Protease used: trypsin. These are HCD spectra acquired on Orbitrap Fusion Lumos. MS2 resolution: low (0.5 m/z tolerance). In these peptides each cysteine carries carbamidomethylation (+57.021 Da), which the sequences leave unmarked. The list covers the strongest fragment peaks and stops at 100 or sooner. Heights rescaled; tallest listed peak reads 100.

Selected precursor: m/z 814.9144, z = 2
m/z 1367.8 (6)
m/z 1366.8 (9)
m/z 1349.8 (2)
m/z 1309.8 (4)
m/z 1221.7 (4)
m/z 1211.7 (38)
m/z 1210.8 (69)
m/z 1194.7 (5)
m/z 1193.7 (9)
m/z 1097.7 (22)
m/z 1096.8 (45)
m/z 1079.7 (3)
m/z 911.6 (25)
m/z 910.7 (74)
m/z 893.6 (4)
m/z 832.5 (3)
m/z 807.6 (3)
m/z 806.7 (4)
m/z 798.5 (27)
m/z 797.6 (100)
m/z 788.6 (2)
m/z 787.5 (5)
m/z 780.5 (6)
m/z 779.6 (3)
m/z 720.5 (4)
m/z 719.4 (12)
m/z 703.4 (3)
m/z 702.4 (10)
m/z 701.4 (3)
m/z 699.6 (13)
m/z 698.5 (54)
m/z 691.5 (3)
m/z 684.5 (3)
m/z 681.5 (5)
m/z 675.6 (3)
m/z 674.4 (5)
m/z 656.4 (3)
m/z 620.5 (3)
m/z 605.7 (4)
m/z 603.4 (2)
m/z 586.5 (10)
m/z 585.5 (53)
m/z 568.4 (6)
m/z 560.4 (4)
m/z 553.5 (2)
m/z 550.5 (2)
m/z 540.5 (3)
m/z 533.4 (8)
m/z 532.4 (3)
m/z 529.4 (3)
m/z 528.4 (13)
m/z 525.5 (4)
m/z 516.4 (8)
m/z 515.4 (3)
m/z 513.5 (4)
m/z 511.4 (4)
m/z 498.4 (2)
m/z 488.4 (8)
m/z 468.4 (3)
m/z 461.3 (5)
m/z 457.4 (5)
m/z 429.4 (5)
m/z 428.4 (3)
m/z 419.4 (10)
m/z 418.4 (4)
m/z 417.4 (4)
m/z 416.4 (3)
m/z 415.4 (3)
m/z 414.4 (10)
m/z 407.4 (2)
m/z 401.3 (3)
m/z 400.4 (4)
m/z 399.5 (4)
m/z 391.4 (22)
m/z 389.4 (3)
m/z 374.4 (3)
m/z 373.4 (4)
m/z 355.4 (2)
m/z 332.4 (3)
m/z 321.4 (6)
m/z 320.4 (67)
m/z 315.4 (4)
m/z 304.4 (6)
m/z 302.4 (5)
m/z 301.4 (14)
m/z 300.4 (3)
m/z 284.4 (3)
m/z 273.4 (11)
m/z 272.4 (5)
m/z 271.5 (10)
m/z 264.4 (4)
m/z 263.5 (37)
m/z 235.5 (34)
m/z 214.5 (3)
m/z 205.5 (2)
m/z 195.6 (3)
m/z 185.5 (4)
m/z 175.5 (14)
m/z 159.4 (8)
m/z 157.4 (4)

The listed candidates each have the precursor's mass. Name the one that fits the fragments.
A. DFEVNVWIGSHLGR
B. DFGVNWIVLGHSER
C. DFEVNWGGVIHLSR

B, DFGVNWIVLGHSER.

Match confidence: 99%
Peak labels: 797.6 [y7+], 910.7 [y8+], 1210.8 [y10+], 320.4 [b3+], 698.5 [y6+], 585.5 [y5+], 1096.8 [y9+], 1211.7 [y10+ isotope], 263.5 [b2+], 235.5 [a2+], 798.5 [y7+ isotope], 911.6 [y8+ isotope], 1097.7 [y9+ isotope], 391.4 [y3+], 175.5 [y1+], 699.6 [y6+ isotope], 528.4 [y4+], 719.4 [b6+], 586.5 [y5+ isotope], 419.4 [b4+], 702.4 [b6-NH3+], 1366.8 [y12+], 1193.7 [y10-NH3+], 159.4 [immonium W], 516.4 [b5-NH3+], 533.4 [b5+], 568.4 [y5-NH3+], 304.4 [y2+], 1367.8 [y12+ isotope], 780.5 [y7-NH3+], 681.5 [y6-NH3+], 1194.7 [y10-NH3+ isotope], 373.4 [y3-H2O+], 511.4 [y4-NH3+], 1221.7 [b11-NH3+], 1309.8 [y11+], 893.6 [y8-NH3+], 720.5 [b6+ isotope], 691.5 [a6+], 529.4 [y4+ isotope], 832.5 [b7+], 701.4 [b6-H2O+], 703.4 [b6-NH3+ isotope], 779.6 [y7-H2O+], 515.4 [b5-H2O+]